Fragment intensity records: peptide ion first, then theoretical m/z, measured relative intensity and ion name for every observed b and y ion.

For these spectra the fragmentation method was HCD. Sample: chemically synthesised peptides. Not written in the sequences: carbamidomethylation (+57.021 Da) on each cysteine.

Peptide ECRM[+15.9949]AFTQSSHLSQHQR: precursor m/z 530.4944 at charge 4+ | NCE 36
175.12  13 "y1"
220.62  4 "y3++"
290.08  1 "b2"
297.11  3 "b4++"
303.18  15 "y2"
328.17  4 "y5++"
332.63  4 "b5++"
360.52  1 "y9+++"
384.71  5 "y6++"
440.24  17 "y3"
446.18  4 "b3"
453.24  21 "y7++"
456.69  1 "b7++"
496.75  15 "y8++"
540.27  41 "y9++"
568.30  15 "y4"
593.22  4 "b4"
604.30  14 "y10++"
610.63  1 "y15+++"
654.82  44 "y11++"
655.33  100 "y5"
663.98  1 "y16+++"
664.25  16 "b5"
728.36  7 "y12++"
763.88  1 "y13++"
768.41  41 "y6"
811.32  7 "b6"
905.47  13 "y7"
912.37  1 "b7"
992.50  8 "y8"
1079.53  12 "y9"

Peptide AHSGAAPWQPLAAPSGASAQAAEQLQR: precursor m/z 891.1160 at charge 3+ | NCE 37
175.12  23 "y1"
209.10  27 "b2"
296.14  8 "b3"
296.65  8 "b7++"
303.18  14 "y2"
353.16  7 "b4"
389.69  8 "b8++"
416.26  11 "y3"
424.19  33 "b5"
453.71  13 "b9++"
495.23  100 "b6"
502.24  13 "b10++"
544.32  30 "y4"
551.29  1 "y10++"
558.78  5 "b11++"
592.28  15 "b7"
594.30  3 "b12++"
629.82  2 "b13++"
673.36  21 "y5"
707.36  11 "y14++"
742.88  1 "y15++"
744.40  36 "y6"
750.37  8 "b16++"
778.36  18 "b8"
815.44  45 "y7"
829.41  1 "b18++"
906.42  64 "b9"
943.50  29 "y8"
1003.47  2 "b10"
1014.53  21 "y9"
1101.56  30 "y10"
1116.56  4 "b11"
1172.60  8 "y11"
1187.60  10 "b12"
1188.61  5 "y24++"
1229.62  15 "y12"
1258.63  14 "b13"
1300.65  1 "y26++"
1316.66  17 "y13"
1413.71  70 "y14"
1484.75  12 "y15"
1555.78  7 "y16"
1668.87  2 "y17"
1765.92  4 "y18"

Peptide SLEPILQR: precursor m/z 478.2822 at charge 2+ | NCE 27
175.12  5 "y1"
201.12  49 "b2"
265.18  1 "y4++"
303.18  9 "y2"
313.70  25 "y5++"
330.17  8 "b3"
378.22  1 "y6++"
416.26  14 "y3"
427.22  1 "b4"
529.35  6 "y4"
540.30  1 "b5"
626.40  100 "y5"
653.39  1 "b6"
755.44  29 "y6"